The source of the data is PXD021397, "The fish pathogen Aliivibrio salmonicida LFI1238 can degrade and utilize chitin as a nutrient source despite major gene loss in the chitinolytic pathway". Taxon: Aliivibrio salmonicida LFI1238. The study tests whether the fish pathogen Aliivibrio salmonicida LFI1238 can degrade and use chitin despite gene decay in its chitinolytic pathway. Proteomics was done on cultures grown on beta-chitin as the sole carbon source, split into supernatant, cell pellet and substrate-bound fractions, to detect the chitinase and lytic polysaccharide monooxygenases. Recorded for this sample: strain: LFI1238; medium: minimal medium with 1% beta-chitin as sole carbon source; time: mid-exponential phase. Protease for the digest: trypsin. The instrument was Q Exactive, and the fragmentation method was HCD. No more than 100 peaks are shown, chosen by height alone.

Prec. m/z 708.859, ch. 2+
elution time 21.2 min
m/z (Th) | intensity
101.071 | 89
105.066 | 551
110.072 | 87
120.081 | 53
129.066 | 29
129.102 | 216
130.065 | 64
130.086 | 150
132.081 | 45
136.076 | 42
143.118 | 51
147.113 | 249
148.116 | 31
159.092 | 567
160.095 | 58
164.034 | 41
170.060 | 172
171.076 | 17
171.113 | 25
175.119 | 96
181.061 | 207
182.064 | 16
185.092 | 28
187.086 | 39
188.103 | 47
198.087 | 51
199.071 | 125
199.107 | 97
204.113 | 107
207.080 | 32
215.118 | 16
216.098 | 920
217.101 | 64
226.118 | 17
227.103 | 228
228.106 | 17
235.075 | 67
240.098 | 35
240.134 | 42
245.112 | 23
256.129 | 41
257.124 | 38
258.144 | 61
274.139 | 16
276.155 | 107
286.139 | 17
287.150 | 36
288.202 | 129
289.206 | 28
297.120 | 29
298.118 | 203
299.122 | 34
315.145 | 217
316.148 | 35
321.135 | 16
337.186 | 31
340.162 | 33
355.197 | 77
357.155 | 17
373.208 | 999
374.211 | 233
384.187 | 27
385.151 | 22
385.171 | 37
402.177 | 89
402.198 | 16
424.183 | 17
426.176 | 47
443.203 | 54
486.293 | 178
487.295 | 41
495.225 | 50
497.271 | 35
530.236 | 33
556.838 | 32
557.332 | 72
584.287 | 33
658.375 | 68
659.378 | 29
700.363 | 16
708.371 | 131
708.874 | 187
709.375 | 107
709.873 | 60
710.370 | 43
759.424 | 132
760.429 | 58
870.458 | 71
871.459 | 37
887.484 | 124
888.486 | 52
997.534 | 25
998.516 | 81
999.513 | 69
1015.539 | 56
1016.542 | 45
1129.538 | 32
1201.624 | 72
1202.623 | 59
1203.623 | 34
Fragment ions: 101.071 -> Imm-Q, 129.102 -> y1-H2O, 130.086 -> y1-NH3, 147.113 -> y1, 148.116 -> y1 M+1, 159.092 -> Imm-W, 160.095 -> Imm-W M+1, 188.103 -> a2, 198.087 -> b2-H2O, 199.071 -> b2-NH3, 199.107 -> internal-PE-CO, 216.098 -> b2, 217.101 -> b2 M+1, 227.103 -> internal-PE, 228.106 -> internal-PE M+1, 256.129 -> internal-TTA-H2O, 257.124 -> internal-QQ, 258.144 -> y2-H2O, 274.139 -> internal-TTA, 276.155 -> y2, 287.150 -> internal-QW-CO, 315.145 -> internal-QW, 316.148 -> internal-QW M+1, 355.197 -> y3-H2O, 373.208 -> y3, 374.211 -> y3 M+1, 385.151 -> b3-NH3, 402.177 -> b3, 402.198 -> internal-QTTA, 443.203 -> internal-QWQ, 486.293 -> y4, 487.295 -> y4 M+1, 530.236 -> b4, 557.332 -> y5, 658.375 -> y6, 659.378 -> y6 M+1, 759.424 -> y7, 760.429 -> y7 M+1, 870.458 -> y8-NH3, 871.459 -> y8-NH3 M+1, 887.484 -> y8, 888.486 -> y8 M+1, 997.534 -> y9-H2O, 998.516 -> y9-NH3, 999.513 -> y9-NH3 M+1, 1015.539 -> y9, 1016.542 -> y9 M+1, 1201.624 -> y10, 1202.623 -> y10 M+1, 1203.623 -> y10 M+2
Best candidate: SQWQQTTALPEK
Est. probability: 0.99
Elemental formula: C62H97N17O21 | Matched intensity: 66% | Bonds covered: 10 of 11 | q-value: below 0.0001 | Protein: Metal-dependent carboxypeptidase (VSAL_I1800, B6ENJ5) | Order not fixed by the main ion series: S1-Q2